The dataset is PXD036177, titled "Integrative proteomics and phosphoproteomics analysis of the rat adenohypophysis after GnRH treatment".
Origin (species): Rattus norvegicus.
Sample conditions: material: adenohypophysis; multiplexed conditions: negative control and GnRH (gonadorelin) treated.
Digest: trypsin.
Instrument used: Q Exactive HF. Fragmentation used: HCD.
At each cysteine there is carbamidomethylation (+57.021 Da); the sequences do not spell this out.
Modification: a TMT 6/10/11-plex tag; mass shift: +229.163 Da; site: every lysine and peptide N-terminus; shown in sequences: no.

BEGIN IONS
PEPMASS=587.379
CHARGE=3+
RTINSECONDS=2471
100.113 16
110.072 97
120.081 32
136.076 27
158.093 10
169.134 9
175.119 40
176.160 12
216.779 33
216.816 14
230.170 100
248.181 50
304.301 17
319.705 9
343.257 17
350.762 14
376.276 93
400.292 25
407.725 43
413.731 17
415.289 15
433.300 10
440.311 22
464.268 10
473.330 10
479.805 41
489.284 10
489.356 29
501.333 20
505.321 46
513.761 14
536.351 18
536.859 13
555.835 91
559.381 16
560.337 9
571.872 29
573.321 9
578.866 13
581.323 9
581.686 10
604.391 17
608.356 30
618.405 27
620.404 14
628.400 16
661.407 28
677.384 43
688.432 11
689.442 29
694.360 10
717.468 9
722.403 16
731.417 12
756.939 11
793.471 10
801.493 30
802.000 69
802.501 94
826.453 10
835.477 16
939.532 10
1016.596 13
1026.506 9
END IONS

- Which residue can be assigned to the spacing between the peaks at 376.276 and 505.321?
  A difference of 129.045 is observed; it matches glutamate (E), residue mass 129.043.

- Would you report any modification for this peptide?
  No, there is none to report.

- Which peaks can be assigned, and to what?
  376.276 y1 +K, 505.321 y2 +E, 618.405 y3 +L, 689.442 y4 +A, 415.289 b3²⁺ +EKL, 479.805 b4²⁺ +E, 536.351 b5²⁺ +I, 571.872 b6²⁺ +A, 628.400 b7²⁺ +L, 230.170 whole tag

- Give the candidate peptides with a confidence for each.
  EKLEIALEK (0.98)

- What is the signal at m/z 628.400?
  Peak at m/z 628.400, assigned b7²⁺: the first 7 residues (EKLEIAL), charge 2+.

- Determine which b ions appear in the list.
  b3, b4, b5, b6 and b7.

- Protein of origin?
  Golgin subfamily A member 1 (Golga1, A6JEW1), residues 89 to 97.